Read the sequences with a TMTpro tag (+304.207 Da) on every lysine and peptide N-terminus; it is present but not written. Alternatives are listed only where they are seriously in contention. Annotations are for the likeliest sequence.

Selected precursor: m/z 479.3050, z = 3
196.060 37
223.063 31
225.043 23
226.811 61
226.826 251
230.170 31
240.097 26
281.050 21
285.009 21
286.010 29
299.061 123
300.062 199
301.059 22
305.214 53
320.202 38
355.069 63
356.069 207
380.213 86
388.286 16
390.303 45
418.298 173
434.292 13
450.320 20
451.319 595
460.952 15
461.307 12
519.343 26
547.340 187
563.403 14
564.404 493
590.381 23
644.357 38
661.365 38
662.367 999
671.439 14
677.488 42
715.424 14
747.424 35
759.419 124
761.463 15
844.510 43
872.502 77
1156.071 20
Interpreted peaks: 451.319 [y1 +K], 564.404 [y2 +L], 677.488 [y3 +L], 418.298 [b1 +I], 547.340 [b2 +E], 662.367 [b3 +D], 759.419 [b4 +P], 872.502 [b5 +L], 434.292 [y1-NH3], 644.357 [b3-H2O], 390.303 [a1], 519.343 [a2], 844.510 [a5], 305.214 [cleaved tag]
Peptide: IEDPLLK
Estimated confidence: 98%
Modifications: only the fixed ones; Bonds covered: 6 of 6; Neutral mass: 1434.893 Da; Residues whose order the peaks leave open: none

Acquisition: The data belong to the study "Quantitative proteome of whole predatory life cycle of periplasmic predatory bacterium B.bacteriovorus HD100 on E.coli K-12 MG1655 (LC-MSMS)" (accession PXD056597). The sample was taken from Bdellovibrio bacteriovorus HD100. Protease for the digest: trypsin. Acquisition instrument: Orbitrap Fusion Lumos.